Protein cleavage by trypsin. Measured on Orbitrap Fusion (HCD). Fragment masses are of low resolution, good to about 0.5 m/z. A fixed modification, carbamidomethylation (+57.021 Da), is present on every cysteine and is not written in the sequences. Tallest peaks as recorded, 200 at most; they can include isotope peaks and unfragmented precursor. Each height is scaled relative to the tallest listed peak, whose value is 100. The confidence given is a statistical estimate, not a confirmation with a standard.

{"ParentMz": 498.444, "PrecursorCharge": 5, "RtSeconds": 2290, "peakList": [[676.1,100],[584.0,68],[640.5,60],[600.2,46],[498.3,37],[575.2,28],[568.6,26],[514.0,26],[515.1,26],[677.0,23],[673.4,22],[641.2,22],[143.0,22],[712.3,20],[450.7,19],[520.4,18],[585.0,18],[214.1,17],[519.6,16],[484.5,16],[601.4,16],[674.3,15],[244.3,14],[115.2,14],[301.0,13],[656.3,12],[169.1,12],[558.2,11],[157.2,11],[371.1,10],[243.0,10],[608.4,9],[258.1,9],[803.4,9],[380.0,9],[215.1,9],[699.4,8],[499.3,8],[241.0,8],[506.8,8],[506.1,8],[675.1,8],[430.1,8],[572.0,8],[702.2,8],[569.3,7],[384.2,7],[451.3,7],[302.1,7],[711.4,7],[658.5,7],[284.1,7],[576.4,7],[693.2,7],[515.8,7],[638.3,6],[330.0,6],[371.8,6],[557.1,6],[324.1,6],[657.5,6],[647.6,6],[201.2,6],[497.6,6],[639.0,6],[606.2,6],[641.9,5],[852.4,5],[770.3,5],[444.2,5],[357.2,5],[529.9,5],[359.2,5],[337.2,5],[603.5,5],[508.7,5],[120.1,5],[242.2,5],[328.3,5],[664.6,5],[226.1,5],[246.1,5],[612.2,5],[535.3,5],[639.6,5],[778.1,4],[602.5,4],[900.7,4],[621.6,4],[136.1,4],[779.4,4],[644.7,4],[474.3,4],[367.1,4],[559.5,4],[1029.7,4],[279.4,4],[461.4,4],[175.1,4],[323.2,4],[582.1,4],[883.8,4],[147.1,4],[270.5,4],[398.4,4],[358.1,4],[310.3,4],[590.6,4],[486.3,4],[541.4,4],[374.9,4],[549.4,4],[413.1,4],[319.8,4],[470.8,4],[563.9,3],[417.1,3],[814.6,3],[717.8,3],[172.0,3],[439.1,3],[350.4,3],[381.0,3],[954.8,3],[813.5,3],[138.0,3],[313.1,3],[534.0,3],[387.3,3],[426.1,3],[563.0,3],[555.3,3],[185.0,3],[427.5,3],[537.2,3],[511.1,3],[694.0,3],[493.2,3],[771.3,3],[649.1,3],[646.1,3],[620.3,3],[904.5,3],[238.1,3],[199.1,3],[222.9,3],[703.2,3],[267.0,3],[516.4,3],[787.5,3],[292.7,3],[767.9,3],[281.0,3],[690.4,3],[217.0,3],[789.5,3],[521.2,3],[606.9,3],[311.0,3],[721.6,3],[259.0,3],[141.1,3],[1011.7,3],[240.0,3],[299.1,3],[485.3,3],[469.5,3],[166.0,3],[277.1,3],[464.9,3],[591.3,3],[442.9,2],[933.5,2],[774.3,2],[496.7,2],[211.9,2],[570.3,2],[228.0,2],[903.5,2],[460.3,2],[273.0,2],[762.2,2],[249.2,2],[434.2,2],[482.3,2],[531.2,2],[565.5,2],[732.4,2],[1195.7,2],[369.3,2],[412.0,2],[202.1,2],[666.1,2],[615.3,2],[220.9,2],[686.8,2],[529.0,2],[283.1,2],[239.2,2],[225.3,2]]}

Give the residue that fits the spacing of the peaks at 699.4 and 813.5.
gap=114.1; residue=asparagine (N); residue mass=114.0

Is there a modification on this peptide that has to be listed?
Negative.

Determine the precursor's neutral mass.
2487.184 Da, from (m/z − 1.00728) × 5.

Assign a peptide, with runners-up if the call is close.
TREGNDLYHEMIESNVNKNPK
Probability correct: 99%

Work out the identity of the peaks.
136.1 [immonium Y], 244.3 [y2+], 258.1 [b2+], 301.0 [y5++], 387.3 [b3+], 514.0 [y13+++], 558.2 [b5+], 568.6 [y14+++], 600.2 [y5+], 608.4 [b10++], 656.3 [b6-NH3+], 657.5 [b6-NH3+ M+1], 673.4 [b6+], 699.4 [y6+], 813.5 [y7+], 1029.7 [y9+]

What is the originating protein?
ATP synthase subunit beta (atpD, A0A1S1P256), residues 194 to 214.

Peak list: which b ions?
b2, b3, b5, b6 and b10.

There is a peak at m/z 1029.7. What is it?
What appears at m/z 1029.7 is y9+, namely the last 9 residues (ESNVNKNPK), charge 1+.

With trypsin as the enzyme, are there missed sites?
2 altogether: after R2 and K18.